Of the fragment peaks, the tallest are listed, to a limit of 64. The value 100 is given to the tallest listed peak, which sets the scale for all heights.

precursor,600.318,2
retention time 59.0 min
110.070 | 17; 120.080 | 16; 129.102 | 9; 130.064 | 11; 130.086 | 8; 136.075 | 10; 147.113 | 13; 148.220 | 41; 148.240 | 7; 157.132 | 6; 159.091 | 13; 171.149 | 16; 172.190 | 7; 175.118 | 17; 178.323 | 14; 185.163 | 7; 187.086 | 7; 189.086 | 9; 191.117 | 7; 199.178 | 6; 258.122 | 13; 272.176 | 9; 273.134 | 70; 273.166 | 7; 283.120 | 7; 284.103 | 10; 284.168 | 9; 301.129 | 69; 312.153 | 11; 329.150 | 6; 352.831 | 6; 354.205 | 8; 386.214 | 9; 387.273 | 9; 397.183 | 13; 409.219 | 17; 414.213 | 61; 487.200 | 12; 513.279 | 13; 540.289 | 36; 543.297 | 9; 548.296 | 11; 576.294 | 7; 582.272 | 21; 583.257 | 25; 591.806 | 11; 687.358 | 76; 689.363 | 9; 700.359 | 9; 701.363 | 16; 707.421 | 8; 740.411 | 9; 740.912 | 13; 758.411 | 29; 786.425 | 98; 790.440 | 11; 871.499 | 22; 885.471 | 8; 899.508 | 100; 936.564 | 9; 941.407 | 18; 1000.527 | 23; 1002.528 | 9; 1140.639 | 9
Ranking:
#1 NWLVFGAGAHK: 0.99
Modified residues: none; Elemental formula: C57H82N16O13; Calculated monoisotopic mass: 1198.6247 Da; Bonds covered: 7 of 10; Precursor neutral mass: 1198.621 Da; Order taken from the database: G6-A9
Interpreted peaks: 899.508 y9, 786.425 y8, 687.358 y7, 273.134 a2, 301.129 b2, 414.213 b3, 540.289 y6, 110.070 Imm-H, 120.080 Imm-F, 147.113 y1, 397.183 b3-NH3, 159.091 Imm-W, 513.279 b4, 591.806 precursor-NH3^2+, 284.103 b2-NH3, 386.214 a3, 543.297 y10^2+, 129.102 y1-H2O, 284.168 y2, 130.086 y1-NH3, 283.120 b2-H2O

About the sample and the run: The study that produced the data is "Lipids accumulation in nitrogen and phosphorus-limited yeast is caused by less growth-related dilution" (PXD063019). The study covers Yarrowia lipolytica and Rhodotorula toruloides. Recorded for this sample: strain: IFO0880; material: cells; method: label-free data-dependent acquisition, Orbitrap Fusion Lumos. Peptides were produced with trypsin as the protease. Fragmentation technique: HCD.